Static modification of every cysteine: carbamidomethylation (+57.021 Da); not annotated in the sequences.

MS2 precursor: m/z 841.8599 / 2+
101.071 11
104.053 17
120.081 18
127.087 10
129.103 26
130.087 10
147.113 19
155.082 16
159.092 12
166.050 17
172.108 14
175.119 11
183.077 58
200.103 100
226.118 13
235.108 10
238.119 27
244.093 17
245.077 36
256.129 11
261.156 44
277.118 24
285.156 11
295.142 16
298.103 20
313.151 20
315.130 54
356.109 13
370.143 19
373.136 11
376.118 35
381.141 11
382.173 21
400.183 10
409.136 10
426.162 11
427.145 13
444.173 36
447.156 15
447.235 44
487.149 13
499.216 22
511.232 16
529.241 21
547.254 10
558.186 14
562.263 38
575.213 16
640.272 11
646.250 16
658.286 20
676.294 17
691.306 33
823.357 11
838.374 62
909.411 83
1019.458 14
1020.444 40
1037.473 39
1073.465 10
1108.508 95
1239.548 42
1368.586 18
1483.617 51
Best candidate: AQDEMAQAFEDWNK (confident, 99%)
Modifications: none | Elemental formula: C72H103N19O26S | Error: +0.6 ppm | Intensity explained: 75% | Cleavages seen: 12 of 13 | Source protein: 6-phosphogluconate dehydrogenase, decarboxylating (PGD, P52209) | Protein positions: 212-225 | Taxon: Homo sapiens | Observed mass: 1681.705 Da | Residues the ladder does not order: A1-Q2
Assignments: 101.071 -> immonium Q, 104.053 -> immonium M, 120.081 -> immonium F, 129.103 -> y1-H2O, 130.087 -> y1-NH3, 147.113 -> y1, 159.092 -> immonium W, 172.108 -> a2, 183.077 -> b2-NH3, 200.103 -> b2, 244.093 -> internal QD, 245.077 -> internal DE, 261.156 -> y2, 277.118 -> internal FE, 298.103 -> b3-NH3, 315.130 -> b3, 373.136 -> internal QDE, 376.118 -> internal DEM, 426.162 -> b4-H2O, 427.145 -> b4-NH3, 444.173 -> b4, 447.156 -> internal DEMA, 447.235 -> y3, 558.186 -> b5-NH3, 562.263 -> y4, 575.213 -> b5, 646.250 -> b6, 691.306 -> y5, 838.374 -> y6, 909.411 -> y7, 1019.458 -> y8-H2O, 1020.444 -> y8-NH3, 1037.473 -> y8, 1108.508 -> y9, 1239.548 -> y10, 1368.586 -> y11, 1483.617 -> y12

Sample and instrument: The biological material was derived from Homo sapiens. Sample details: material: saliva; clinical group: healthy; fraction: 2. MS2 fragmentation method: HCD.